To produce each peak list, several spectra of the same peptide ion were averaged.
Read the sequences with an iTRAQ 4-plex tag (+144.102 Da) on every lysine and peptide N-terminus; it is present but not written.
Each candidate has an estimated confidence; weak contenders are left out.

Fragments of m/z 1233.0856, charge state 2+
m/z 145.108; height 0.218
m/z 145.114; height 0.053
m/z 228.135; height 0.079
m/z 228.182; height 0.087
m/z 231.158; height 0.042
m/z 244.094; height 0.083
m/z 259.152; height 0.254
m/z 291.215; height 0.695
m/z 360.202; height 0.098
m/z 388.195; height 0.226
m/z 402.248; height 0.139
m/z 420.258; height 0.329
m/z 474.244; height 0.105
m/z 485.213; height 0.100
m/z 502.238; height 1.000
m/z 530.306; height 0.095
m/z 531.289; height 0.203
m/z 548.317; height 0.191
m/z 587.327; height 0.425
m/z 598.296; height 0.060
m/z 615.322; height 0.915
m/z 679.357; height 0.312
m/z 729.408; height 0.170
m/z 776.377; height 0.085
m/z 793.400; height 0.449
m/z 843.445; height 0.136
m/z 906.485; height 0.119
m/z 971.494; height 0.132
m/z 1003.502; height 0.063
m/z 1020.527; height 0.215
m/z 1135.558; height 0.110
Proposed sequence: NENLLNENNMDNINMQEK [high, 99%]
Chemical formula: C94[13C]6H165N29[15N]2O37S2 | Calculated monoisotopic mass: 2464.1566 Da | Residues whose order the peaks leave open: L5-E7, N8-M10
Annotated peaks:
m/z 145.108; height 0.218; ion intact tag
m/z 145.114; height 0.053; ion unassigned
m/z 228.135; height 0.079; ion int. NL
m/z 228.182; height 0.087; ion unassigned
m/z 231.158; height 0.042; ion a1
m/z 244.094; height 0.083; ion int. EN
m/z 259.152; height 0.254; ion b1
m/z 291.215; height 0.695; ion y1
m/z 360.202; height 0.098; ion a2
m/z 388.195; height 0.226; ion b2
m/z 402.248; height 0.139; ion y2-H2O
m/z 420.258; height 0.329; ion y2
m/z 474.244; height 0.105; ion a3
m/z 485.213; height 0.100; ion b3-NH3
m/z 502.238; height 1.000; ion b3
m/z 530.306; height 0.095; ion y3-H2O
m/z 531.289; height 0.203; ion y3-NH3
m/z 548.317; height 0.191; ion y3
m/z 587.327; height 0.425; ion a4
m/z 598.296; height 0.060; ion b4-NH3
m/z 615.322; height 0.915; ion b4
m/z 679.357; height 0.312; ion y4
m/z 729.408; height 0.170; ion unassigned
m/z 776.377; height 0.085; ion y5-NH3
m/z 793.400; height 0.449; ion y5
m/z 843.445; height 0.136; ion unassigned
m/z 906.485; height 0.119; ion y6
m/z 971.494; height 0.132; ion b7
m/z 1003.502; height 0.063; ion y7-NH3
m/z 1020.527; height 0.215; ion y7
m/z 1135.558; height 0.110; ion y8

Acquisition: In terms of species, the sample is from Plasmodium falciparum. The experiment used HCD for fragmentation.